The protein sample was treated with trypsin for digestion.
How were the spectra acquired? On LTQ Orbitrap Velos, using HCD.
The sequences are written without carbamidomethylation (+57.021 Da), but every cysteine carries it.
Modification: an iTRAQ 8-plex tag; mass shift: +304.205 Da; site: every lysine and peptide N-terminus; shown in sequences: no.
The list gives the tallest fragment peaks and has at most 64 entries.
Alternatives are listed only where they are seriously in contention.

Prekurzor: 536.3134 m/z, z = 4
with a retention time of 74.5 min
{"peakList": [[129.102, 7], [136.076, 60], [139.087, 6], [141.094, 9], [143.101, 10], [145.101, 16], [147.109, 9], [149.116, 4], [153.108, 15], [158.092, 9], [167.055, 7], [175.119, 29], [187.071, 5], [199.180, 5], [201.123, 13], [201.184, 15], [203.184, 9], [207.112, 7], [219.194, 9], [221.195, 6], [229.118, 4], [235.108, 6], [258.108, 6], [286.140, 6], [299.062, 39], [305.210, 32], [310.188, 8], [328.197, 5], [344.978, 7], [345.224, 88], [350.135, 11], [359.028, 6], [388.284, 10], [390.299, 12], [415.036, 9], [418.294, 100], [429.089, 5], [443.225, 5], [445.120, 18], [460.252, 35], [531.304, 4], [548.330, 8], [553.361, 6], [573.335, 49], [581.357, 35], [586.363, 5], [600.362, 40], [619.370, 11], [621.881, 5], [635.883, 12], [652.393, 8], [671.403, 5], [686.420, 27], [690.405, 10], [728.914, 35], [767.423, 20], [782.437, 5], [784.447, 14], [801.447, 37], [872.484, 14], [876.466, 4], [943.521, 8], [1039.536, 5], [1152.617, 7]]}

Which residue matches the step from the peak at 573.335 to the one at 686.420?
Gap of 113.085 observed, consistent with residue mass 113.084 for leucine or isoleucine (L/I).

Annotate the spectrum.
{"y1 +R": 175.12, "y3 +GL": 345.22, "y4 +D": 460.25, "y5 +I": 573.34, "y6 +I": 686.42, "y7 +D": 801.45, "y8 +A": 872.48, "y9 +A": 943.52, "b1 +I": 418.29, "b2 +Y": 581.36, "b3 +A": 652.39, "b4 +D": 767.42, "b5^2+ +K": 600.36, "b6^2+ +A": 635.88, "b7^2+ +A": 671.40, "b8^2+ +D": 728.91, "y1-17": 158.09, "y3-17": 328.20, "y4-17": 443.23, "a1": 390.30, "a2": 553.36, "AD internal": 187.07, "DI-28 internal": 201.12, "YA-28 internal": 207.11, "DI internal": 229.12, "YA internal": 235.11, "AAD internal": 258.11, "IDG internal": 286.14, "YAD internal": 350.14, "DK internal": 548.33, "ADK internal": 619.37, "ADKA internal": 690.41, "YADK internal": 782.44, "Imm-Y": 136.08, "cleaved tag": 305.21}

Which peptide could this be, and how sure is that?
IYADKAADIIDGLR (99%)

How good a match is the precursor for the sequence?
Calculated m/z 536.3149 implies an error of -2.8 ppm.